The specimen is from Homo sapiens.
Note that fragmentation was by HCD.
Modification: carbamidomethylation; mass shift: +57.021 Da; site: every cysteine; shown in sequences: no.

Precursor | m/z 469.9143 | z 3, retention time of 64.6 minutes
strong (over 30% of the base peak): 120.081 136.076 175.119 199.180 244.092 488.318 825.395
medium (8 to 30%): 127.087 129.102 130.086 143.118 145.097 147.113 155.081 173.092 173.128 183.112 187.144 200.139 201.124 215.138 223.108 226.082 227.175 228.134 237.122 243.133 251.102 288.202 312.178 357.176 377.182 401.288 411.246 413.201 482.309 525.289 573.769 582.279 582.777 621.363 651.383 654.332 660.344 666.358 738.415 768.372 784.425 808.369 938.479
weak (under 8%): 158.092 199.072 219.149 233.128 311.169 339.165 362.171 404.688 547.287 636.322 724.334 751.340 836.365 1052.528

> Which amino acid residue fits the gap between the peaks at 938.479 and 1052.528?
The two peaks differ by 114.049; this matches asparagine (N), residue mass 114.043.

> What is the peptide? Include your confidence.
LLENLGNENVHR
How sure: 99%
Close rivals: none

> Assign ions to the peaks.
158.092: y(1)-NH3, 175.119: y(1), 199.180: a(2), 200.139: int. NL-CO, 215.138: int. LE-CO, 226.082: int. EN-H2O, 227.175: b(2), 228.134: int. NL, 243.133: int. LE, 244.092: int. EN, 312.178: y(2), 339.165: int. LEN-H2O, 357.176: int. LEN, 404.688: y(7)-NH3++, 411.246: y(3), 413.201: y(7)++, 525.289: y(4), 582.279: y(10)-H2O++, 582.777: y(10)-NH3++, 636.322: y(5)-H2O, 654.332: y(5), 751.340: y(6)-NH3, 768.372: y(6), 808.369: y(7)-NH3, 825.395: y(7), 938.479: y(8), 1052.528: y(9)